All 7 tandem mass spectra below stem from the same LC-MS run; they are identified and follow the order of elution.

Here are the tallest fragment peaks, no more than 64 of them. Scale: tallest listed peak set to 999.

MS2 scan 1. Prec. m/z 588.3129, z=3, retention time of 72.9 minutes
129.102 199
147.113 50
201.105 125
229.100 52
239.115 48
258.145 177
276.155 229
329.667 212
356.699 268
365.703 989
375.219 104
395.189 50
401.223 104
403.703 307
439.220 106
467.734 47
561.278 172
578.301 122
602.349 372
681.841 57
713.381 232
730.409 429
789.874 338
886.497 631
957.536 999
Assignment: HTKPNPMAGVQGGIVEK (very strong, 99%)
Modifications: none; Formula: C76H127N23O23S; Calculated monoisotopic mass: 1761.9196 Da; Bond coverage: 10 of 16; Protein: Large ribosomal subunit protein uL24 (rplX, Q88QM4); Observed mass: 1761.917 Da
Explained peaks:
147.113: y1
276.155: y2
375.219: y3
602.349: y6
730.409: y7
365.703: y7++
886.497: y9
957.536: y10
239.115: b2
578.301: b5
403.703: b7++
439.220: b8++
467.734: b9++
129.102: y1-H2O
258.145: y2-H2O
713.381: y7-NH3
356.699: y7-H2O++
561.278: b5-NH3
329.667: b6-NH3++
395.189: b7-NH3++
201.105: int PM-CO
229.100: int PM

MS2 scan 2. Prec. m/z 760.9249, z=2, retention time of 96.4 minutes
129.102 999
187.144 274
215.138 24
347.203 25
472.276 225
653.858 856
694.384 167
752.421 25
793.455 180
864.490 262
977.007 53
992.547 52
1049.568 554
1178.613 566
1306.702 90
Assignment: TLKEGQAVTFVATR (very strong, 99%)
Modifications: none; Formula: C67H113N19O21; Calculated monoisotopic mass: 1519.8358 Da; Bond coverage: 8 of 13; Protein: Cold shock protein CapB (capB, Q88NV5); Observed mass: 1519.835 Da
Explained peaks:
347.203: y3
694.384: y6
793.455: y7
864.490: y8
992.547: y9
1049.568: y10
1178.613: y11
1306.702: y12
653.858: y12++
215.138: b2
472.276: b4
187.144: a2

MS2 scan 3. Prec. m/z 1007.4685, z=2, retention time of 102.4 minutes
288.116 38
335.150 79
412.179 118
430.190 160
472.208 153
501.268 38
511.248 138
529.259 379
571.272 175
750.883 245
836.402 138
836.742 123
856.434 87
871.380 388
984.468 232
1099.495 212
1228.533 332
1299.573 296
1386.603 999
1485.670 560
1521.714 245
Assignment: AATGEVVSAEDLGGADVHC[Carbamidomethyl]R (very strong, 99%)
Modifications: carbamidomethylation on C19; Formula: C81H132N26O32S; Calculated monoisotopic mass: 2012.9222 Da; Bond coverage: 11 of 19; Protein: Methylcrotonyl-CoA carboxylase biotin-containing subunit beta (mccB, Q88FM4); Observed mass: 2012.922 Da
Explained peaks:
335.150: y2
472.208: y3
571.272: y4
871.380: y8
984.468: y9
1099.495: y10
1228.533: y11
1299.573: y12
1386.603: y13
1485.670: y14
430.190: b5
529.259: b6
412.179: b5-H2O
511.248: b6-H2O
501.268: a6
288.116: int TGE

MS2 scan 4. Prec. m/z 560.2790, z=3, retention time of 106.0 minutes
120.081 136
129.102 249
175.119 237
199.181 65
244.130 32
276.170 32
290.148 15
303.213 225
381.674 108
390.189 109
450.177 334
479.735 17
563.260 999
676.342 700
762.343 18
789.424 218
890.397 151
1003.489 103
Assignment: FKEAGNDQLILC[Carbamidomethyl]DR (very strong, 98%)
Modifications: carbamidomethylation on C12; Formula: C71H115N21O24S; Calculated monoisotopic mass: 1677.8145 Da; Bond coverage: 8 of 13; Protein: 2-dehydro-3-deoxyphosphooctonate aldolase 2 (kdsA2, Q88LX0); Observed mass: 1677.815 Da
Explained peaks:
175.119: y1
290.148: y2
450.177: y3
563.260: y4
676.342: y5
789.424: y6
276.170: b2
762.343: b7
381.674: b7++
890.397: b8
1003.489: b9
120.081: Imm-F

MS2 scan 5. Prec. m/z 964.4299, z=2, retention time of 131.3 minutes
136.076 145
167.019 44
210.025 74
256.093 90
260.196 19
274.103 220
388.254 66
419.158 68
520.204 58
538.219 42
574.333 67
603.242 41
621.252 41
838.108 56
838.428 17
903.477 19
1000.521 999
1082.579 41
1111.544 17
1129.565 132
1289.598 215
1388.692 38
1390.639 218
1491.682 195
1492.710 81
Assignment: DGTYTTC[Carbamidomethyl]EPGSNAWQLK (very strong, 99%)
Modifications: carbamidomethylation on C7; Formula: C82H122N22O30S; Calculated monoisotopic mass: 1926.8418 Da; Bond coverage: 10 of 16; Protein: LPS-assembly protein LptD (lptD, A5VXJ8); Observed mass: 1926.845 Da
Explained peaks:
260.196: y2
388.254: y3
574.333: y4
903.477: y8
1000.521: y9
1129.565: y10
1289.598: y11
1390.639: y12
1491.682: y13
274.103: b3
538.219: b5
1111.544: y10-H2O
256.093: b3-H2O
419.158: b4-H2O
520.204: b5-H2O
621.252: b6-H2O
136.076: Imm-Y

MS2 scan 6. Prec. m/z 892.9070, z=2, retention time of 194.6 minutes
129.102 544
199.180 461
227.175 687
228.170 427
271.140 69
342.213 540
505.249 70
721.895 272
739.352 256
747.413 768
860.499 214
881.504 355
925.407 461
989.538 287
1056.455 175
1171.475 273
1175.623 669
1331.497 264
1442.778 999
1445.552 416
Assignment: LLLNC[Carbamidomethyl]DMGESFGSWR (very strong, 99%)
Modifications: carbamidomethylation on C5; Formula: C77H117N21O24S2; Calculated monoisotopic mass: 1783.8022 Da; Bond coverage: 8 of 14; Protein: 5-oxoprolinase subunit A 2 (pxpA2, Q88E89); Observed mass: 1783.799 Da
Explained peaks:
505.249: y4
739.352: y6
925.407: y8
1056.455: y9
1171.475: y10
1331.497: y11
1445.552: y12
227.175: b2
199.180: a2
Probable co-eluting peptide: VKNPGLWELPFGVTAR, 2+, precursor 892.50. Ions: b2 228.170, b3 342.213, y7 747.413, y8 860.499, y9 989.538, y10 1175.623, y13 1442.778

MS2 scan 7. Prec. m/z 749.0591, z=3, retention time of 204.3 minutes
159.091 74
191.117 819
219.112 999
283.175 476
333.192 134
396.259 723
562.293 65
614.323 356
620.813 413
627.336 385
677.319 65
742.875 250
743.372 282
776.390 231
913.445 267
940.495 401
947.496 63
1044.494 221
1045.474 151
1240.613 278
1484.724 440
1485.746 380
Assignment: AFFPGKLPFPVMHVDTQWK (very strong, 99%)
Modifications: none; Formula: C110H157N25O24S; Calculated monoisotopic mass: 2244.1554 Da; Bond coverage: 10 of 18; Protein: Sulfate adenylyltransferase subunit 2 (cysD, Q88NA9); Observed mass: 2244.155 Da
Explained peaks:
333.192: y2
562.293: y4
677.319: y5
776.390: y6
913.445: y7
1044.494: y8
1240.613: y10
620.813: y10++
1484.724: y12
742.875: y12++
940.495: y16++
627.336: y16+++
219.112: b2
191.117: a2
743.372: p-NH3+++
283.175: int PGK
396.259: int PGKL
159.091: Imm-W

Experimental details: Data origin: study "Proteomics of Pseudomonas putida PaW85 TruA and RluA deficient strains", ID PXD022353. Biological source: Pseudomonas putida KT2440. Experimental condition: strain: PaW85 (KT2440 isogenic); material: whole cells; genotype: wild type; medium: M9 glucose + casamino acids; time: mid-log phase. Protein cleavage by trypsin. For these measurements the instrument was LTQ Orbitrap XL.